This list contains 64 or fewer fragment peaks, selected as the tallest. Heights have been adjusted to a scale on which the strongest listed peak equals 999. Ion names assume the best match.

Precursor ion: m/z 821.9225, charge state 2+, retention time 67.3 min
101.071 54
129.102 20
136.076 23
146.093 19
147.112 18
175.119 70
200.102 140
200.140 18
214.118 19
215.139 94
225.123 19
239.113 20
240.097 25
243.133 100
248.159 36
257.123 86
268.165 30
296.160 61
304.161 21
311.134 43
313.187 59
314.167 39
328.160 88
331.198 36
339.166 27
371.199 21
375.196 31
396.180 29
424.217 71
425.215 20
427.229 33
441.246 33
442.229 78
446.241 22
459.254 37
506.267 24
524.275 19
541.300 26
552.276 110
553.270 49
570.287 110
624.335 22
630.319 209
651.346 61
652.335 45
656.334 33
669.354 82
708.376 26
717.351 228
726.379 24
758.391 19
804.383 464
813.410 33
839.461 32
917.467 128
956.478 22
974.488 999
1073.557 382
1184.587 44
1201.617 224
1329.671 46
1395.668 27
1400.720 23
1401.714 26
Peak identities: 974.488 -> y10 | 804.383 -> y8 | 1073.557 -> y11 | 717.351 -> y7 | 1201.617 -> y12 | 630.319 -> y6 | 200.102 -> int AQ | 917.467 -> y9 | 552.276 -> b5-H2O | 570.287 -> b5 | 243.133 -> b2 | 215.139 -> a2 | 328.160 -> int AQQ | 257.123 -> int QQ | 669.354 -> b6 | 442.229 -> b4 | 424.217 -> b4-H2O | 175.119 -> y1 | 296.160 -> b3-H2O | 651.346 -> b6-H2O | 313.187 -> int LAQ | 101.071 -> imm Q | 1329.671 -> y13 | 652.335 -> b6-NH3 | 1184.587 -> y12-NH3 | 314.167 -> b3 | 427.229 -> int AQQV | 656.334 -> y13-H2O^2 | 441.246 -> int LAQQ | 813.410 -> precursor-NH3^2 | 839.461 -> b8 | 375.196 -> y3 | 1401.714 -> y14 isotope | 726.379 -> b7 | 1400.720 -> y14 | 956.478 -> y10-H2O | 304.161 -> y2 | 225.123 -> b2-H2O
Match: ELAQQVGLSSPSAAER
Confidence: 99%
Mods: none
Calculated monoisotopic mass: 1641.8322 Da
Precursor error: -1.1 ppm
Matched intensity: 87%
Bond coverage: 12 of 15
Neutral mass: 1641.830 Da

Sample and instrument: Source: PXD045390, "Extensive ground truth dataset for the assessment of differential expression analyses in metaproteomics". Cleaved with trypsin. The measurements used Orbitrap Exploris 480 as the mass spectrometer and HCD for fragmentation.